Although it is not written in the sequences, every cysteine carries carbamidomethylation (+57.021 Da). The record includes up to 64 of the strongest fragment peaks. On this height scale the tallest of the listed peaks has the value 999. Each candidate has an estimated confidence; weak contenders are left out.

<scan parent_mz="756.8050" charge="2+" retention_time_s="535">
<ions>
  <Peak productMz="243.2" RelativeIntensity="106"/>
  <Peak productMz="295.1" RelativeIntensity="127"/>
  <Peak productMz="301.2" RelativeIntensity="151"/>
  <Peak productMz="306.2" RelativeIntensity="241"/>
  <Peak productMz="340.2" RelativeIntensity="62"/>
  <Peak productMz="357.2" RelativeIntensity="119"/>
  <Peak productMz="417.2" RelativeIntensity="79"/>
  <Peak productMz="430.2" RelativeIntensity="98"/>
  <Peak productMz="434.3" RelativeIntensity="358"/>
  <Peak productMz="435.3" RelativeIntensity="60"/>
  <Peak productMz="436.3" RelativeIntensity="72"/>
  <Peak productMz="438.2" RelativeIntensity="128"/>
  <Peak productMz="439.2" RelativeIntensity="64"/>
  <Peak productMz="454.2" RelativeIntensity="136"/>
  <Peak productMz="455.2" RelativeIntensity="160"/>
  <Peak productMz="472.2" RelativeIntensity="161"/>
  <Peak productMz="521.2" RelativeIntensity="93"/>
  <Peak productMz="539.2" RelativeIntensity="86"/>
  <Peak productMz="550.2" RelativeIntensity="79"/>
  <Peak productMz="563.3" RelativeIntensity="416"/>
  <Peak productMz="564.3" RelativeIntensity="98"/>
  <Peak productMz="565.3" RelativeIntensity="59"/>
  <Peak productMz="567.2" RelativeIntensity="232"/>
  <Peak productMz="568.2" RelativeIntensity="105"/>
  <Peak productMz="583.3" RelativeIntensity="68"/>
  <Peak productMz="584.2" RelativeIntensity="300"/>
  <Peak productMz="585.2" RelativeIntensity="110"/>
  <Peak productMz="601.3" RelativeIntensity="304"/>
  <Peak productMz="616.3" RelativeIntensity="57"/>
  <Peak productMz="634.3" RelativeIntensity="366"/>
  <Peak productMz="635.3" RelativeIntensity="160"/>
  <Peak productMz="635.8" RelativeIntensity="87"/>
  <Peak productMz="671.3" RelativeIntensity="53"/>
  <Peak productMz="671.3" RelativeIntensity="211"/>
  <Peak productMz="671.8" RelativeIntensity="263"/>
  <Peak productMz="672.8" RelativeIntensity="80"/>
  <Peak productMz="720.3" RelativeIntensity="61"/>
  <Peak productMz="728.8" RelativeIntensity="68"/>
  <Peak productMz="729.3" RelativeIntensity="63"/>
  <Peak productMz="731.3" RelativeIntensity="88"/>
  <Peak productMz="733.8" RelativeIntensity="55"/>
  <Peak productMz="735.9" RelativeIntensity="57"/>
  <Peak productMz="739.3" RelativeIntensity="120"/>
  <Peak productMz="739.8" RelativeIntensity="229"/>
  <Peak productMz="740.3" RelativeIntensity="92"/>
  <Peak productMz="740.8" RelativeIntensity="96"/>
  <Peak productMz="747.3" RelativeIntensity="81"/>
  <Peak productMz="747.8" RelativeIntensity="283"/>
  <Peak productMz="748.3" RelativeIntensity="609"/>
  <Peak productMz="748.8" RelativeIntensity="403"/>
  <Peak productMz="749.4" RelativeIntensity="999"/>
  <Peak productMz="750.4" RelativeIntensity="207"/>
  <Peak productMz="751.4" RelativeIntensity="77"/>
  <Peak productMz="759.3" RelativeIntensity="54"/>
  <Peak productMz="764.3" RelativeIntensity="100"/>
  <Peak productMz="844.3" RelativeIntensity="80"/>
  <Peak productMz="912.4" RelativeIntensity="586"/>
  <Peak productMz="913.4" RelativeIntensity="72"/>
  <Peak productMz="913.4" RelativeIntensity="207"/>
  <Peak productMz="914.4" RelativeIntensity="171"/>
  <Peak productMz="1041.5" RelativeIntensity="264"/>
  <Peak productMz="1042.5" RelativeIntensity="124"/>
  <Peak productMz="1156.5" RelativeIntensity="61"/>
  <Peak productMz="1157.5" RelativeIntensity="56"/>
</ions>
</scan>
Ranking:
1. GNANDEYDAEQMR [99%]
PTMs: none
Elemental formula: C59H89N19O26S
Precursor error: +0.5 ppm
Matched intensity: 62%
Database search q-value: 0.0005
Specificity: one end was not made by the enzyme
Residues the ladder does not order: G1-N2, M12-R13
Fragment matches: 749.4 = y6; 912.4 = y7; 563.3 = y4; 634.3 = y5; 434.3 = y3; 601.3 = b6; 584.2 = b6-NH3; 747.8 = parent-H2O^2+; 1041.5 = y8; 306.2 = y2; 671.3 = y11^2+; 750.4 = y6 isotope; 472.2 = b5; 635.3 = y5 isotope; 455.2 = b5-NH3; 454.2 = b5-H2O; 1042.5 = y8 isotope; 357.2 = b4; 585.2 = b6-NH3 isotope; 243.2 = b3; 764.3 = b7; 564.3 = y4 isotope; 521.2 = y8^2+; 731.3 = y6-H2O; 635.8 = y10^2+; 747.3 = b7-NH3; 417.2 = y3-NH3; 913.4 = y7 isotope; 583.3 = b6-H2O; 340.2 = b4-NH3; 1156.5 = y9; 435.3 = y3 isotope; 616.3 = y5-H2O; 1157.5 = y9 isotope

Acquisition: Taxon: Saccharomyces cerevisiae. The protein sample was treated with trypsin for digestion. Low-resolution MS/MS; allow 0.5 m/z on fragment masses.